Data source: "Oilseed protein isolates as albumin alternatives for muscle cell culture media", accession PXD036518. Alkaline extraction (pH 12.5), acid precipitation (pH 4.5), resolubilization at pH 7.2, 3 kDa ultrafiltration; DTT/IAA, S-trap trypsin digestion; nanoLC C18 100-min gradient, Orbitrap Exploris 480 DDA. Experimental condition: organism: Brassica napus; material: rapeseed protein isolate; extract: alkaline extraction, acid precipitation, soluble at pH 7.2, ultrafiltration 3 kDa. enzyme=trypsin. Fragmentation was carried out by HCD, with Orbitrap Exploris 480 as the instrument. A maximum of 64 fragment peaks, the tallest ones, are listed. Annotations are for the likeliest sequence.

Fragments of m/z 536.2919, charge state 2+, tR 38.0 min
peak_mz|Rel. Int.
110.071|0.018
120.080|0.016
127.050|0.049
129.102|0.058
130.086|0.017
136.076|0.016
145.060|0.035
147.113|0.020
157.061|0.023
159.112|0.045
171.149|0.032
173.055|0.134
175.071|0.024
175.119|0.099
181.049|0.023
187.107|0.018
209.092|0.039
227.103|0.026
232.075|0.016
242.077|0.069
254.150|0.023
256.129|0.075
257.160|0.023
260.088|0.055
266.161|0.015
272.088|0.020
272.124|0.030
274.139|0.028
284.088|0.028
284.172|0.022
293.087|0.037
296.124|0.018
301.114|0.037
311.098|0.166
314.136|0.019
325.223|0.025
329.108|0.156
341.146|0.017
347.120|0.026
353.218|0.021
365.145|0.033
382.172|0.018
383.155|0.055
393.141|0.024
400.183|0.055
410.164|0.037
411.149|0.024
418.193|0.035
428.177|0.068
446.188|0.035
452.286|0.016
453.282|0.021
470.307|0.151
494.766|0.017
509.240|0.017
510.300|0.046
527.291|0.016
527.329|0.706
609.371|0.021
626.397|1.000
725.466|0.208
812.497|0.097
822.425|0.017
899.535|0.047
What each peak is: {"175.119": "y1 +R", "470.307": "y4 +PVV", "527.329": "y5 +G", "626.397": "y6 +V", "725.466": "y7 +V", "812.497": "y8 +S", "899.535": "y9 +S", "173.055": "b2 +GD", "260.088": "b3 +S", "347.120": "b4 +S", "446.188": "b5 +V", "257.160": "y2-NH3", "453.282": "y4-NH3", "510.300": "y5-NH3", "609.371": "y6-NH3", "242.077": "b3-H2O", "329.108": "b4-H2O", "428.177": "b5-H2O", "145.060": "a2", "418.193": "a5", "527.291": "p-H2O²⁺", "157.061": "internal SS-H2O", "159.112": "internal SV-CO", "175.071": "internal SS", "187.107": "internal SV", "254.150": "internal VGP", "256.129": "internal SSV-H2O", "274.139": "internal SSV", "353.218": "internal VVGP"}
Likeliest peptide: GDSSVVGPVVR [99%]
Modifications: none | Formula: C45H78N14O16 | Theoretical neutral mass: 1070.5720 Da | Explained intensity: 75% | Bond coverage: 7 of 10 | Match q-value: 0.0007 | Residues the ladder does not order: G1-D2, P8-V10